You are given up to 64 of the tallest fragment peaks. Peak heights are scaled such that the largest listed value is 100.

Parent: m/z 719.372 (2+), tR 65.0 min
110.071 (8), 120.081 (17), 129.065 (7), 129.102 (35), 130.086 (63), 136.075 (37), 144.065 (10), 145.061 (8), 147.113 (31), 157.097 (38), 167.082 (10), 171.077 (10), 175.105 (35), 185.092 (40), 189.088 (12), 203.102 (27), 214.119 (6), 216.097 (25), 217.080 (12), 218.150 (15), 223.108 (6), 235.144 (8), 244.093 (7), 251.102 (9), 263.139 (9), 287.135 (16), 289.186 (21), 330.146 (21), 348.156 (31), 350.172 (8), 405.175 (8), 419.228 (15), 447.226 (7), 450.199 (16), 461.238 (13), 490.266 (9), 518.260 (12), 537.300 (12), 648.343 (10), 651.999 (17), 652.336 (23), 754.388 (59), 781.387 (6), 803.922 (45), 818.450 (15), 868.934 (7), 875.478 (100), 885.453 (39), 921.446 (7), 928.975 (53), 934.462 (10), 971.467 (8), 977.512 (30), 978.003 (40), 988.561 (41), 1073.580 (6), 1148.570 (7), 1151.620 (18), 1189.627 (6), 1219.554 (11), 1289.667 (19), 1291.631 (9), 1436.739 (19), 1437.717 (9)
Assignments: 147.113: y1, 648.343: y5, 818.450: y7, 875.478: y8, 988.561: y9, 1151.620: y10, 145.061: b2, 216.097: b3, 287.135: b4, 450.199: b5, 1291.631: b13, 129.102: y1-H2O, 130.086: y1-NH3, 419.228: internal AAYI, 136.075: Imm-Y
Peptide call: SGAAYIGGIC[Carbamidomethyl]S[Formyl]LLK, probability 0.85
Mods: carbamidomethylation on C10 and formylation on S11; Monoisotopic mass: 1436.7334 Da; Matched intensity: 34%

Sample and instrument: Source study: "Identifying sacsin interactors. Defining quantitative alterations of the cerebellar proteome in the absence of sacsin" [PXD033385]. Species listed for the study: Homo sapiens and Mus musculus. Recorded for this sample: strain: C57BL/6; material: cerebellum; genotype: Sacs knockout; extract: whole tissue lysate (8 M urea); method: Orbitrap Exploris 480. Enzymatic digestion was performed using trypsin. Fragmentation | HCD.